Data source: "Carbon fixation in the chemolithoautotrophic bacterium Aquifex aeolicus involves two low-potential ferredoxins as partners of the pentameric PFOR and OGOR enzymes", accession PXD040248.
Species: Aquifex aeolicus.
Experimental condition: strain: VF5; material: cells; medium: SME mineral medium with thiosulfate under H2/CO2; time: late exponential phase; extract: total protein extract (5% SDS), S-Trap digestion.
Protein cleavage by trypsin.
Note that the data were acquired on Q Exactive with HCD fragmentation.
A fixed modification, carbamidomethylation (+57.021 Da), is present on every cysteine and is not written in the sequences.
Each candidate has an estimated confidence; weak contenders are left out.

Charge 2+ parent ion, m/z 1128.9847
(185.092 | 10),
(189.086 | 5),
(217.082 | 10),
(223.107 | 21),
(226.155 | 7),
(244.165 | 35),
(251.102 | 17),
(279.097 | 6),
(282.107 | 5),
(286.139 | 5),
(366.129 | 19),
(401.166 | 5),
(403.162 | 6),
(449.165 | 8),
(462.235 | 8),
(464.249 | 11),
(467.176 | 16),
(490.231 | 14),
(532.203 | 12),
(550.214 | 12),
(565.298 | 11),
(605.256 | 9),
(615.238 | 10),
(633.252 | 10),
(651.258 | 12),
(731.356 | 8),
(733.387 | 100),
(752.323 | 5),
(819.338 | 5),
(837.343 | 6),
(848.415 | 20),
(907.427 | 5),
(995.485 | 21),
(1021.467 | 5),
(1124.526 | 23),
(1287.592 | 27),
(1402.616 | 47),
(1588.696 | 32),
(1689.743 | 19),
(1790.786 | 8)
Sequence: SYDTTTWDYEFDPATGYPK
Probability: 0.99
Elemental formula: C104H137N21O36
Calculated mass: 2255.9535 Da
Precursor error: +0.6 ppm
Matched intensity: 83%
Precursor neutral mass: 2255.955 Da
Stretches of unproven order: S1-Y2, P13-A14, G16-Y17, P18-K19
Explained peaks: 244.165 y2 +PK; 464.249 y4 +GY; 565.298 y5 +T; 733.387 y7 +PA; 848.415 y8 +D; 995.485 y9 +F; 1124.526 y10 +E; 1287.592 y11 +Y; 1402.616 y12 +D; 1588.696 y13 +W; 1689.743 y14 +T; 1790.786 y15 +T; 251.102 b2 +SY; 366.129 b3 +D; 467.176 b4 +T; 226.155 y2-H2O; 449.165 b4-H2O; 550.214 b5-H2O; 651.258 b6-H2O; 837.343 b7-H2O; 223.107 a2; 189.086 internal-DT-CO; 217.082 internal-DT; 279.097 internal-YD; 403.162 internal-TWD; 490.231 internal-TTTW